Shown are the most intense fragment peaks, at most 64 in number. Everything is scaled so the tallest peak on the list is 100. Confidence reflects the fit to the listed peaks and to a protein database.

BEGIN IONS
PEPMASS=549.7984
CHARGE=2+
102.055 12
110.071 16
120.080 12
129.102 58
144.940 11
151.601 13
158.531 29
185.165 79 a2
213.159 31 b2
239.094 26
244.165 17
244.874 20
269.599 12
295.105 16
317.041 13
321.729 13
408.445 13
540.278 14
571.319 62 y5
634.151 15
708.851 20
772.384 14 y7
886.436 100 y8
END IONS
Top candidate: VLNNSPDIAR
Match confidence: strong
Molecular formula: C46H79N15O16
Error: -0.6 ppm
Intensity explained: 47%
Bonds covered: 3 of 9
Protein match: tRNA-dihydrouridine(16) synthase (dusC, Q8XEC6)
Protein positions: 296-305

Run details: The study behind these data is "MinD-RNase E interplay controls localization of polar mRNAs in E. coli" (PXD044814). The sample originates from Escherichia coli. The sample: strain: chi1488 (minicell-producing); material: minicells (cell poles); extract: anti-GFP pull-down of MS2-GFP-bound RNA, on-bead tryptic digest. The proteins had been digested by trypsin. MS used: Q Exactive Plus. The peak lists were processed by MaxQuant, which moves fragments of known charge to their 1+ m/z.